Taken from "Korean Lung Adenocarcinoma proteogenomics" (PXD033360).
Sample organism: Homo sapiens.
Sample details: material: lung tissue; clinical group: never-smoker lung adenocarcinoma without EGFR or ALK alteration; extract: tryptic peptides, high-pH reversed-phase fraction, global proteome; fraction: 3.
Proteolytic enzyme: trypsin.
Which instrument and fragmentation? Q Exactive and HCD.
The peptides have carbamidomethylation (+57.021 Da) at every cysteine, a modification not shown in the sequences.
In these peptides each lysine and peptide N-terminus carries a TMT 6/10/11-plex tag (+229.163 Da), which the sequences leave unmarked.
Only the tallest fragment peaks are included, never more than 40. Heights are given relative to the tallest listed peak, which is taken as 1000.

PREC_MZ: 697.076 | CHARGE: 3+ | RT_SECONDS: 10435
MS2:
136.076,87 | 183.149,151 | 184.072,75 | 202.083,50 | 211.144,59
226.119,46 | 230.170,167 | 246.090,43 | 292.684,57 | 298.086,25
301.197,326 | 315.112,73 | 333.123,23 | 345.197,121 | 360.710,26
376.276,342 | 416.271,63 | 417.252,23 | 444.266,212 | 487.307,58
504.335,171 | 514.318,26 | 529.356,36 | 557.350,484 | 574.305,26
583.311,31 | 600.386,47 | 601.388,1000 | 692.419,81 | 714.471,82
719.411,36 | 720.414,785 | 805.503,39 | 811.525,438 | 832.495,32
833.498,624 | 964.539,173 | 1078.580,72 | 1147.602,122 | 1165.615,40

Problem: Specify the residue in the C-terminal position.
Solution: K, lysine.

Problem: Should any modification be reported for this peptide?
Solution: Nope.

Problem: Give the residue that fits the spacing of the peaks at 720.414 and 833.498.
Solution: Between the peaks lies a gap of 113.084, matching leucine or isoleucine (L/I), for which the residue mass is 113.084.

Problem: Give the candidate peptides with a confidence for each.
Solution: DVLYLMNSIPLPQK, probability 0.99

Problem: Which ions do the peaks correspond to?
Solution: imm. Y 136.076 | int. IP-CO 183.149 | int. NS-H2O 184.072 | int. NS 202.083 | int. IP 211.144 | int. PQ 226.119 | whole tag 230.170 | int. MN 246.090 | y3-NH3++ 292.684 | y3++ 301.197 | int. MNS-H2O 315.112 | int. MNS 333.123 | b1 345.197 | y1 376.276 | a2 416.271 | b2 444.266 | y2-NH3 487.307 | y2 504.335 | a3 529.356 | b3 557.350 | y3 601.388 | a4 692.419 | y4 714.471 | b4 720.414 | a5 805.503 | y5 811.525 | b5 833.498 | b6 964.539 | b7 1078.580 | b8-H2O 1147.602 | b8 1165.615

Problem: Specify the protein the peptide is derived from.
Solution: Intermembrane lipid transfer protein VPS13C (VPS13C, Q709C8), residues 824 to 837.

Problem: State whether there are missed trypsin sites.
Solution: None were missed.

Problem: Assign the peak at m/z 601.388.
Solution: What appears at m/z 601.388 is y3, namely the last 3 residues (PQK), charge 1+.